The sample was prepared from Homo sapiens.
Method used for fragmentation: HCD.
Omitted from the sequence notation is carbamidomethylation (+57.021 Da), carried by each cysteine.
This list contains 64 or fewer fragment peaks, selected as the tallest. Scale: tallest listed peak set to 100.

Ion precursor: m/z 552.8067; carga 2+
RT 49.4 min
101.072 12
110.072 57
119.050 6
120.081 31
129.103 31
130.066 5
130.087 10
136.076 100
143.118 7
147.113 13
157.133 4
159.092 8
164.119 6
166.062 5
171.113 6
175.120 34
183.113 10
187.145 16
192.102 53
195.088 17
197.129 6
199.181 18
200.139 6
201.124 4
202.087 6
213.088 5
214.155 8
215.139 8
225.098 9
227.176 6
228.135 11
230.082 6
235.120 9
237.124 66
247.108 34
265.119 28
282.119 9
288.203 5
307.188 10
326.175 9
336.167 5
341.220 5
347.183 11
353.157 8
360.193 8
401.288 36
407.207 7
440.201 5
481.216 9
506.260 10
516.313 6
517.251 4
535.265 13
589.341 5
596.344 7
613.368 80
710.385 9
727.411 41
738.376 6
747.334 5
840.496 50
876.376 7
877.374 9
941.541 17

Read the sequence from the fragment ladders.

Precursor m/z = 552.8067, charge = 2+, neutral mass = 1103.599 Da.

y ladder, read from the C-terminal end, beginning with water plus a proton (19.018):
y1 175.120: +156.102 = R
y2 288.203: +113.083 = L/I
y3 401.288: +113.085 = L/I
y4 516.313: +115.025 = D
y5 613.368: +97.055 = P
y6 727.411: +114.043 = N
y7 840.496: +113.085 = L/I
y8 941.541: +101.045 = T
MH+ - last y ion: 163.07 = Y

The spectrum matches YTLNPDLIR, whose calculated mass is 1103.598 Da. The ladders do not distinguish L from I.

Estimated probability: 99%
Fragment annotation:
| m/z | ion |
|---|---|
| 136.076 | imm. Y |
| 175.120 | y1+ |
| 187.145 | int. TL-CO |
| 197.129 | int. TL-H2O |
| 199.181 | int. LI-CO |
| 200.139 | int. LN-CO |
| 213.088 | int. PD |
| 215.139 | int. TL |
| 227.176 | int. LI |
| 228.135 | int. LN |
| 237.124 | a2+ |
| 247.108 | b2-H2O+ |
| 265.119 | b2+ |
| 288.203 | y2+ |
| 307.188 | y5++ |
| 360.193 | b3-H2O+ |
| 401.288 | y3+ |
| 516.313 | y4+ |
| 596.344 | y5-NH3+ |
| 613.368 | y5+ |
| 710.385 | y6-NH3+ |
| 727.411 | y6+ |
| 840.496 | y7+ |
| 941.541 | y8+ |